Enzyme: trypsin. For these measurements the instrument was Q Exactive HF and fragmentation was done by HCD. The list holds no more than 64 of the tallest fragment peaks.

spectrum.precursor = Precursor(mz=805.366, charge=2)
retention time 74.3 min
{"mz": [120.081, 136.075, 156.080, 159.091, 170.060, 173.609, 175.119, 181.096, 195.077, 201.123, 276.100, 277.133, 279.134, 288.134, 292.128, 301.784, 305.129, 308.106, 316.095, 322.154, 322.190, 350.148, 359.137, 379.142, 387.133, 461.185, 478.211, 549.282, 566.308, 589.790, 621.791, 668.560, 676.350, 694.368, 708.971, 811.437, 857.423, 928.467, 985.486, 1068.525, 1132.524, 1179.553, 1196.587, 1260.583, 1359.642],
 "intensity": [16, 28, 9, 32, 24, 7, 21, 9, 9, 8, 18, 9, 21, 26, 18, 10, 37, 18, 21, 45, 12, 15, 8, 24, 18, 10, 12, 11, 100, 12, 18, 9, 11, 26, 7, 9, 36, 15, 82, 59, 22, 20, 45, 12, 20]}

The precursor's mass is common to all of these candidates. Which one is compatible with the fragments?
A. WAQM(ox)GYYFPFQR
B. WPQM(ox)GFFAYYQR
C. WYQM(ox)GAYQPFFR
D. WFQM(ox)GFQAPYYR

C, WYQM(ox)GAYQPFFR. Ion types: b and y; matched: 3 for A, 1 for B, 11 for C and 1 for D.

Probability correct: 99%
Ion assignments:
mz,ion
175.119,y1
322.190,y2
566.308,y4
694.368,y5
857.423,y6
928.467,y7
985.486,y8
1132.524,y9
1260.583,y10
350.148,b2
478.211,b3
549.282,y4-NH3
1068.525,y9-CH4SO
1196.587,y10-CH4SO
1359.642,y11-CH4SO
461.185,b3-NH3
322.154,a2
276.100,int(QM(ox))
292.128,int(YQ)
120.081,imm F
136.075,imm Y
159.091,imm W